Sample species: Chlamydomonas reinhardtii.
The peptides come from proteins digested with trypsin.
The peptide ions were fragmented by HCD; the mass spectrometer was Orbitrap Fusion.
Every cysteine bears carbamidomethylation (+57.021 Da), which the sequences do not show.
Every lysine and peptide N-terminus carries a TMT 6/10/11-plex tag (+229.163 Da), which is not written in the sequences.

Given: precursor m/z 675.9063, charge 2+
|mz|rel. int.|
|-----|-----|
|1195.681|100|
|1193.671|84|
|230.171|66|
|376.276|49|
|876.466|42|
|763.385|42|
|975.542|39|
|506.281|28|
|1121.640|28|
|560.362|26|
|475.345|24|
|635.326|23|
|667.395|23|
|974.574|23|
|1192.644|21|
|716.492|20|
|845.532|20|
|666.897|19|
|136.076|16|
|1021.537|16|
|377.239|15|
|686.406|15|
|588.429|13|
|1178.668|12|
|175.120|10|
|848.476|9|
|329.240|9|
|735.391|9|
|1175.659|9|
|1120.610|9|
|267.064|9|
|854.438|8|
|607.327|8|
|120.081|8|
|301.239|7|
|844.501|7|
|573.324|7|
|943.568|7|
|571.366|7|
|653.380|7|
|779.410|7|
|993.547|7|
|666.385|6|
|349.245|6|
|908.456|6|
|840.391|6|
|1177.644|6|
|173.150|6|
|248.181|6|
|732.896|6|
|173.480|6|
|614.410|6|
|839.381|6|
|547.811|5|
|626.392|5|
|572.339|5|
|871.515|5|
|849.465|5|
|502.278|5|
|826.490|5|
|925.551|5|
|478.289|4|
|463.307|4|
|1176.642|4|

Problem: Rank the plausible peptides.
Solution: FEEQIVK
Probability correct: 0.99

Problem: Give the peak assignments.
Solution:
376.276  y1
475.345  y2
588.429  y3
716.492  y4
845.532  y5
974.574  y6
377.239  b1
506.281  b2
635.326  b3
763.385  b4
876.466  b5
975.542  b6
349.245  a1
478.289  a2
607.327  a3
735.391  a4
848.476  a5
666.897  precursor-18^2
667.395  precursor-17^2
120.081  Imm-F
230.171  intact tag